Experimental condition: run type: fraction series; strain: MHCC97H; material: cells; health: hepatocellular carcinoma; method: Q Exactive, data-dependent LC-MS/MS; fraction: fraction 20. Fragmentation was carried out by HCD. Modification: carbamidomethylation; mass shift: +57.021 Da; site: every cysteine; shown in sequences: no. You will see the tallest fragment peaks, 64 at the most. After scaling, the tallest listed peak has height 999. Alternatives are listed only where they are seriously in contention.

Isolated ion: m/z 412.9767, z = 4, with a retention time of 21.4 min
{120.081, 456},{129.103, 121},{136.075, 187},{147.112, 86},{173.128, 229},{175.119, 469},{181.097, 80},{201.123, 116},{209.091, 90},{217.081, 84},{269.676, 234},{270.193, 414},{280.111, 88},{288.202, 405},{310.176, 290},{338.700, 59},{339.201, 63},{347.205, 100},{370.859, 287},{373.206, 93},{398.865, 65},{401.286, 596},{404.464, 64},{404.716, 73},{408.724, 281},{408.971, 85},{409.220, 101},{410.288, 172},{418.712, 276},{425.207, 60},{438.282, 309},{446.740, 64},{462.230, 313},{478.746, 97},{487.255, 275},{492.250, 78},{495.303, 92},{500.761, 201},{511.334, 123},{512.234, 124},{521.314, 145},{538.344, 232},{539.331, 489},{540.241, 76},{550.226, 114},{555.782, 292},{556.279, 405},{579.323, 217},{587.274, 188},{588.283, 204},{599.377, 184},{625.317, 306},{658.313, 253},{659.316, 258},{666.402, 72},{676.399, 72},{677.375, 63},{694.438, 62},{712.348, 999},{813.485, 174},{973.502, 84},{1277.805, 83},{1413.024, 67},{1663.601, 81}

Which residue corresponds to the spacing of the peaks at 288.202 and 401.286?
Here the gap is 113.084, a match for leucine or isoleucine (L/I) with its residue mass of 113.084.

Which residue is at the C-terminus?
Residue: arginine (R).

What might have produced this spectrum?
RLPATHCFQHLLR
Posterior probability: 0.99

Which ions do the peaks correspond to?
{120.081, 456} Imm-F,{129.103, 121} none,{136.075, 187} none,{147.112, 86} none,{173.128, 229} none,{175.119, 469} y1,{181.097, 80} none,{201.123, 116} none,{209.091, 90} none,{217.081, 84} none,{269.676, 234} y4²⁺,{270.193, 414} b2,{280.111, 88} none,{288.202, 405} y2,{310.176, 290} none,{338.700, 59} b6²⁺,{339.201, 63} none,{347.205, 100} none,{370.859, 287} y8³⁺,{373.206, 93} none,{398.865, 65} none,{401.286, 596} y3,{404.464, 64} none,{404.716, 73} none,{408.724, 281} p-NH3⁴⁺,{408.971, 85} p-NH3⁴⁺ 13C,{409.220, 101} p-NH3⁴⁺ 13C2,{410.288, 172} a4,{418.712, 276} b7²⁺,{425.207, 60} none,{438.282, 309} b4,{446.740, 64} none,{462.230, 313} none,{478.746, 97} y7-NH3²⁺,{487.255, 275} y7²⁺,{492.250, 78} b8²⁺,{495.303, 92} none,{500.761, 201} none,{511.334, 123} a5,{512.234, 124} none,{521.314, 145} b5-H2O,{538.344, 232} y4,{539.331, 489} b5,{540.241, 76} none,{550.226, 114} none,{555.782, 292} y8²⁺,{556.279, 405} b9²⁺,{579.323, 217} none,{587.274, 188} none,{588.283, 204} none,{599.377, 184} none,{625.317, 306} none,{658.313, 253} none,{659.316, 258} none,{666.402, 72} y5,{676.399, 72} b6,{677.375, 63} none,{694.438, 62} none,{712.348, 999} none,{813.485, 174} y6,{973.502, 84} y7,{1277.805, 83} none,{1413.024, 67} none,{1663.601, 81} none

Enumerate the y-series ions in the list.
y1, y2, y3, y4, y5, y6, y7 and y8.